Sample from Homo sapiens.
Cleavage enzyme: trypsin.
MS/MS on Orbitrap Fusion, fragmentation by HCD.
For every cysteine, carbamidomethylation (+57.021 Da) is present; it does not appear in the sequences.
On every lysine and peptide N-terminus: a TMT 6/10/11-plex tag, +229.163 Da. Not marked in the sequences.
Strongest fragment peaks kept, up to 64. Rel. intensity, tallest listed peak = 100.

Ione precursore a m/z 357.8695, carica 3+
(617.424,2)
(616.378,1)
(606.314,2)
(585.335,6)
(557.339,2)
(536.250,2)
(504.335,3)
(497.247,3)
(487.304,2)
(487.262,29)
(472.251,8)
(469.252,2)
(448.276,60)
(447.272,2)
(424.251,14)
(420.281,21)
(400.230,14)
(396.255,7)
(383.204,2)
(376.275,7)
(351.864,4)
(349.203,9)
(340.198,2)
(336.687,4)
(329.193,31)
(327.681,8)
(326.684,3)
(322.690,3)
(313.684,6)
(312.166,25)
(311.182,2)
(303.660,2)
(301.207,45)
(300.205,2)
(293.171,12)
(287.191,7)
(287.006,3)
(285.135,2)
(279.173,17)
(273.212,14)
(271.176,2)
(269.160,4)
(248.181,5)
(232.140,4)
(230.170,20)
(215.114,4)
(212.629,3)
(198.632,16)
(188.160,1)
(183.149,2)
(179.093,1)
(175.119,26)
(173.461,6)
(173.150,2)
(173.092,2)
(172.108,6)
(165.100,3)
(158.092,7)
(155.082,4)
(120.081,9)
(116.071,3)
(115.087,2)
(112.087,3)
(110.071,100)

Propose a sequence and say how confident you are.
AFHSAPGR (0.99)

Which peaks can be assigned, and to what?
110.071 -> imm(H), 448.276 -> b2, 301.207 -> b1, 329.193 -> y3, 487.262 -> y5, 175.119 -> y1, 312.166 -> y3-NH3, 420.281 -> a2, 230.170 -> intact tag, 400.230 -> y4, 273.212 -> a1, 293.171 -> b3^2, 120.081 -> imm(F), 327.681 -> b4-H2O^2, 158.092 -> y1-NH3, 585.335 -> b3, 336.687 -> b4^2, 155.082 -> PG internal, 215.114 -> y2-NH3, 232.140 -> y2, 351.864 -> prec-H2O^3, 165.100 -> y3^2, 112.087 -> imm(R-NH3), 303.660 -> y6-H2O^2, 469.252 -> y5-H2O, 383.204 -> y4-NH3, 606.314 -> y6-H2O, 311.182 -> y3-H2O, 557.339 -> a3, 285.135 -> FH internal

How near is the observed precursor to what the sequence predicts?
Since the calculated m/z is 357.8681, the error works out to +4.0 ppm.

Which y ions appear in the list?
y1, y2, y3, y4 and y5.

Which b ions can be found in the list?
b1, b2, b3 and b4.